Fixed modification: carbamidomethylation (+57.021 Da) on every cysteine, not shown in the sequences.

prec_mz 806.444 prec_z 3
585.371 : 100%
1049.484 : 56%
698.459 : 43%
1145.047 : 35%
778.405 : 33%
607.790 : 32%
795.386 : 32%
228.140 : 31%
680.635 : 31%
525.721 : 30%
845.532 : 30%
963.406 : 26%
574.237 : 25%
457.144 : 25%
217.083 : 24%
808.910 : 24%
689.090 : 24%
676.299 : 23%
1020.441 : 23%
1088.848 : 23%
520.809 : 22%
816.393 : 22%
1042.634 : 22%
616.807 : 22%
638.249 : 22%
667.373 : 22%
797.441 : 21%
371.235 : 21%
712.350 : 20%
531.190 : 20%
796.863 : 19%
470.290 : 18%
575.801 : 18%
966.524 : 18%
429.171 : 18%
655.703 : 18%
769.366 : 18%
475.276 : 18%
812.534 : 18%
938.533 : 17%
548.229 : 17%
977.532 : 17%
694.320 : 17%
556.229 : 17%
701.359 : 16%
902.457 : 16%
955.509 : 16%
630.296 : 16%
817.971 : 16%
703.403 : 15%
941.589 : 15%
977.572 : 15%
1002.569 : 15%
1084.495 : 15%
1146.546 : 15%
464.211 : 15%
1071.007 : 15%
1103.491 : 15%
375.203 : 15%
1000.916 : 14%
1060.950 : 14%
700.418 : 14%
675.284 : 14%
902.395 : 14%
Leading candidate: TDETEVINFLLTTEIIPLSLR
Probability correct: 90%
Not ruled out: none close
Chemical formula: C109H181N25O36
Calculated mass: 2416.3101 Da
Cleavages seen: 5 of 20
Observed mass: 2416.310 Da
Stretches of unproven order: T1-D2, E3-V6, I7-F9, L10-I15, P17-R21
Ion assignments: b_2 = 217.083, y_5 = 585.371, b_6 = 675.284, y_6 = 698.459, y_17-NH3(2+) = 977.572, b_9 = 1049.484

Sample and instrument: Organism: Adineta vaga. Protease used: trypsin. MS/MS acquired on timsTOF Pro.